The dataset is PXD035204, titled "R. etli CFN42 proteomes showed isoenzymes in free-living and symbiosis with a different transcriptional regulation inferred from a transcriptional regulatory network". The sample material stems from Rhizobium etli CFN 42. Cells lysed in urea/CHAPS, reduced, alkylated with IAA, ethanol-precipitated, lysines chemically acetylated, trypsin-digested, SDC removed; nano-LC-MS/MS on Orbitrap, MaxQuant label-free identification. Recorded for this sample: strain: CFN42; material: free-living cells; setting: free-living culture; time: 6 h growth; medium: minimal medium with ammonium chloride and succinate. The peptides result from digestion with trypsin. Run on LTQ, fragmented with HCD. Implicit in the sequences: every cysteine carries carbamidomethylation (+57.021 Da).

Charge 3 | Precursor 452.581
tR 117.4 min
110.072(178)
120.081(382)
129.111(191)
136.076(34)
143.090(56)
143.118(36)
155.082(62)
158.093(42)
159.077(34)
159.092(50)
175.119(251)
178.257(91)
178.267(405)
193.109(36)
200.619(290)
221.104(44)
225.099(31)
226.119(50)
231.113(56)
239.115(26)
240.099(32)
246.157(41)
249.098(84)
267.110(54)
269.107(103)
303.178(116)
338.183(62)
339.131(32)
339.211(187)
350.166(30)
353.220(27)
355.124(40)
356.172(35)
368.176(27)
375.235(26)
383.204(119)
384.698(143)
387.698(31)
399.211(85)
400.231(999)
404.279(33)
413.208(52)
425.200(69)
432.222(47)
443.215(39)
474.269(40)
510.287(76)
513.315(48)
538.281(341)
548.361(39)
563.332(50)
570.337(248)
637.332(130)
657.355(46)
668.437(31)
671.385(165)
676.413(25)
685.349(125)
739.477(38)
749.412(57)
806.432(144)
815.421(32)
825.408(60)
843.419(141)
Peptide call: HMVGLFTGLPGAR
Estimated confidence: secure, 99%
Alternatives: none close
Formula: C61H98N18O15S
Theoretical neutral mass: 1354.7180 Da
Matched intensity: 64%
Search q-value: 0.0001
Source protein: tRNA-dihydrouridine(20/20a) synthase (dusA, Q2K743)
Protein's organism: Rhizobium etli
Neutral mass: 1354.721 Da
Residues the ladder does not order: H1-M2
Peak identities: 110.072 H immonium, 120.081 F immonium, 155.082 int. PG, 158.093 y1-NH3, 159.077 int. TG, 175.119 y1, 200.619 y4²⁺, 226.119 int. PGA, 246.157 y2, 269.107 b2, 303.178 y3, 350.166 b3-H2O, 368.176 b3, 383.204 y4-NH3, 384.698 b7-H2O²⁺, 400.231 y4, 413.208 b8-H2O²⁺, 425.200 b4, 510.287 a5, 513.315 y5, 538.281 b5, 570.337 y6, 657.355 a6, 671.385 y7, 685.349 b6, 815.421 a8, 825.408 b8-H2O, 843.419 b8